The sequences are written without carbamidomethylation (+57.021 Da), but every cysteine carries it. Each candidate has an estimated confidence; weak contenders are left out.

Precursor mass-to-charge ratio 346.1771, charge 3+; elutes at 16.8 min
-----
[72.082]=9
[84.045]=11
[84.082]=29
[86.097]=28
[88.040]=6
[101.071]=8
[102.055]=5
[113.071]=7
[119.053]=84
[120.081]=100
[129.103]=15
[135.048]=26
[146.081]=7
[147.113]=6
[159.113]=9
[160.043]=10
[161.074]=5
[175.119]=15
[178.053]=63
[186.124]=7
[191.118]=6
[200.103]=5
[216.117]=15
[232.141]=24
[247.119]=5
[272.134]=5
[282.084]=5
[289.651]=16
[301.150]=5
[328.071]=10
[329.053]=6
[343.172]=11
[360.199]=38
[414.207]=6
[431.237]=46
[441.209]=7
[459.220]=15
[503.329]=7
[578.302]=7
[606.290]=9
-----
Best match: GKDSAFAQGR, almost certain, 99%
Modified residues: none
Precursor error: -0.3 ppm
Matched intensity: 50%
Bond coverage: 7 of 9
Taxon: Pristionchus pacificus
Precursor neutral mass: 1035.509 Da
Peak identities: [(175.119, "y1"), (232.141, "y2"), (360.199, "y3"), (431.237, "y4"), (578.302, "y5"), (186.124, "b2"), (301.150, "b3"), (459.220, "b5"), (606.290, "b6"), (343.172, "y3-17"), (414.207, "y4-17"), (441.209, "b5-18"), (200.103, "internal AQ"), (84.045, "Imm-Q-17"), (84.082, "Imm-K-17"), (88.040, "Imm-D"), (101.071, "Imm-Q"), (120.081, "Imm-F")]

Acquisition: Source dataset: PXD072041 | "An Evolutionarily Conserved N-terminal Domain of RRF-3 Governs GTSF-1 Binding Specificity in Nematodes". Organisms in this study: Caenorhabditis briggsae and Pristionchus pacificus. Conditions of this sample: material: whole animals (gravid adults); genotype: wild type; treatment: IgG control (rabbit IgG); time: adult; extract: immunoprecipitation. Digest: trypsin. Data were collected with HCD fragmentation on Q Exactive Plus.